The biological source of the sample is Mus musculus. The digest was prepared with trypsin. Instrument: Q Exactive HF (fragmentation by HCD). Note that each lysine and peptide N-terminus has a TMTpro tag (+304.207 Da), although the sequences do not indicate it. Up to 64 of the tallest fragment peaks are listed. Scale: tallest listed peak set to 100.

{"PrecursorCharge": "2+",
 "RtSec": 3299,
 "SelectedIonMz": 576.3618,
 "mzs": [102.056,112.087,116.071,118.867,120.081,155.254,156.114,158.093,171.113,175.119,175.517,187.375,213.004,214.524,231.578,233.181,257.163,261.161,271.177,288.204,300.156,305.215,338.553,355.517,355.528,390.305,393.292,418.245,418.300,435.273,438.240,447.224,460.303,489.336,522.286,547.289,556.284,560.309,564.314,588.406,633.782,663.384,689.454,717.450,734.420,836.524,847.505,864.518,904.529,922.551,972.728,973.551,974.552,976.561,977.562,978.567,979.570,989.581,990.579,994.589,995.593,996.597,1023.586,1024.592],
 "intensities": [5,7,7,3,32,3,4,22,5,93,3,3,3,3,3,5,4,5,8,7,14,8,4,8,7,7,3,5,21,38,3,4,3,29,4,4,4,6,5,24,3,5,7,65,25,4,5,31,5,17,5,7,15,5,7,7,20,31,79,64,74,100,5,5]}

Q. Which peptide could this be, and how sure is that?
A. IAVEFLR [high, 99%]

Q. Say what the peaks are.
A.
  102.056 immonium E
  112.087 immonium R-NH3
  120.081 immonium F
  158.093 y1-NH3
  171.113 int. AV
  175.119 y1
  261.161 int. FL
  271.177 y2-NH3
  288.204 y2
  300.156 int. AVE
  305.215 cleaved tag
  390.305 a1
  418.245 y3-NH3
  418.300 b1
  435.273 y3
  447.224 int. AVEF
  489.336 b2
  547.289 y4-NH3
  564.314 y4
  588.406 b3
  663.384 y5
  689.454 a4
  717.450 b4
  734.420 y6
  836.524 a5
  864.518 b5

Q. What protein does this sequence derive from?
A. COMM domain-containing protein 2 (Commd2, Q8BXC6), residues 30 to 36.

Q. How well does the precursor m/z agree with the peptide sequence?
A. The calculated m/z is 576.3590, so the error is +4.8 ppm.